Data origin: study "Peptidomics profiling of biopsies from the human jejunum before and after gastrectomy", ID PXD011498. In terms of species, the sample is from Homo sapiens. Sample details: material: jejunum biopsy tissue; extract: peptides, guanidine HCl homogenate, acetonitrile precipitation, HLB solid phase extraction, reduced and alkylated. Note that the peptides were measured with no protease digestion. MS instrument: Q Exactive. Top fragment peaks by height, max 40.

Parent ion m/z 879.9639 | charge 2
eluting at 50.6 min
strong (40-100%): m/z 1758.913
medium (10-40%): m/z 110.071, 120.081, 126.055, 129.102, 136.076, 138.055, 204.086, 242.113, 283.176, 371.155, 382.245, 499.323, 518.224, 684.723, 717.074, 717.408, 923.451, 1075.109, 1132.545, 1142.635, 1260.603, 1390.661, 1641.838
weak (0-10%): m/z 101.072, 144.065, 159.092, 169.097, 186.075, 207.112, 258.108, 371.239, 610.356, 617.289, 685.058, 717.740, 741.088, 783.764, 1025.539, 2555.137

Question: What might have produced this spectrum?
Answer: [Acetyl]-AQEFVNC[Carbamidomethyl]KIQPGKVV, probability 0.99

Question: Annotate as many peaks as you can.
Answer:
499.323,y5+
1142.635,y10+
242.113,b2+
371.155,b3+
518.224,b4+
617.289,b5+
1132.545,b9+
1260.603,b10+
1641.838,b14+
610.356,y6-NH3+
1758.913,parent+
283.176,int PGK
382.245,int PGKV
101.072,Q immonium
120.081,F immonium

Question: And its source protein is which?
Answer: Glutaredoxin-1 (GLRX, P35754), residues 2 to 16.

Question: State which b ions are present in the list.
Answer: b2, b3, b4, b5, b9, b10 and b14.